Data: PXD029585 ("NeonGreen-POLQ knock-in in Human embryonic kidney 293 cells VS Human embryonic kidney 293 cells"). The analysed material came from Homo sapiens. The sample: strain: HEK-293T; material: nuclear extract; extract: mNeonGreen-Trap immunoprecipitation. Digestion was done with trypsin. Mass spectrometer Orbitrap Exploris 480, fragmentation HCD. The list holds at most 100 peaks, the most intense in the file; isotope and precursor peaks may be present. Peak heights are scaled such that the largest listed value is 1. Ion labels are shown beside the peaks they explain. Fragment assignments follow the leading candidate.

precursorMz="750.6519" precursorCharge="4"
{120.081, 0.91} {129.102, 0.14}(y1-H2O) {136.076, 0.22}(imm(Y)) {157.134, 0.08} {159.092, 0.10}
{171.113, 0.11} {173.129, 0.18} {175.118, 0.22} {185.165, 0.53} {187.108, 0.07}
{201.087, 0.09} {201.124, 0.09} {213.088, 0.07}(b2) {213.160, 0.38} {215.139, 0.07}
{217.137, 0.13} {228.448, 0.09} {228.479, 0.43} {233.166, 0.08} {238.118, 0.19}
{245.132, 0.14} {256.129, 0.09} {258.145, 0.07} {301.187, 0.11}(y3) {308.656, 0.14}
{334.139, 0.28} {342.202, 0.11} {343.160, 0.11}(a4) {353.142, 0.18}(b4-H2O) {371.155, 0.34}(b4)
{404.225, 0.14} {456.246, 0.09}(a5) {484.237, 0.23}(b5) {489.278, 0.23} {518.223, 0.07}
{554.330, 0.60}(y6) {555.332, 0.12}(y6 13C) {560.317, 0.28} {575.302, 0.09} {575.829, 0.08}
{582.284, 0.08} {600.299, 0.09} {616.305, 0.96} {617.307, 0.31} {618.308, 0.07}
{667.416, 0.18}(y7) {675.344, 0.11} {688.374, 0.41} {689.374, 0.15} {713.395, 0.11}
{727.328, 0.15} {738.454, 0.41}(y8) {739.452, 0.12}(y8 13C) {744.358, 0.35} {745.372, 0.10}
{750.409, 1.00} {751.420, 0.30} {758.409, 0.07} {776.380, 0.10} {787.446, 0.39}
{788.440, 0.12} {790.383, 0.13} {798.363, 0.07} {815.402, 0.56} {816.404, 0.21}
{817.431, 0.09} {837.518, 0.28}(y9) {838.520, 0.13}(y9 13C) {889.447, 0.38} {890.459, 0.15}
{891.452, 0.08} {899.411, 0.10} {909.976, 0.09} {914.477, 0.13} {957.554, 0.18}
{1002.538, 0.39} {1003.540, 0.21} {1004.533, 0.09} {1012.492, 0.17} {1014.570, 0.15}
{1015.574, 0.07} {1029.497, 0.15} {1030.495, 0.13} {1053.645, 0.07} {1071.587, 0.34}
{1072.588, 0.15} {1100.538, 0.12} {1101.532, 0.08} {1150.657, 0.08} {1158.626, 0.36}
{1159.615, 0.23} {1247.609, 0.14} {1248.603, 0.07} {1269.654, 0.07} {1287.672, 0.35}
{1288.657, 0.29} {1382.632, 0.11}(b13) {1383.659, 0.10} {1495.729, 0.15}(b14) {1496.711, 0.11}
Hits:
- [-17.0265]-QTSAILQQHYGGDIPASVAELVALPGVGPK	90%
Elemental formula: C135H215N35O42; Theoretical neutral mass: 2998.5764 Da; Mass error: +0.7 ppm; Matched intensity: 18%; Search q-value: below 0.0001; From protein: Endonuclease III-like protein 1 (NTHL1, P78549); Protein positions: 183-212; Organism: Homo sapiens; Order taken from the database: Q1-T2, S3-A4, L6-D13, P15-L21, P25-V27, G28-K30
Likely interfering peptide: MLIAM[+15.9949]VDVIFADVAQPDQTR/3 at m/z 750.38, with 175.118 = y1 | 245.132 = b2 | 404.225 = y3 | 616.305 = y5 | 790.383 = b7 | 815.402 = y7 | 889.447 = b8 | 1002.538 = b9 | 1029.497 = y9 | 1100.538 = y10 | 1247.609 = y11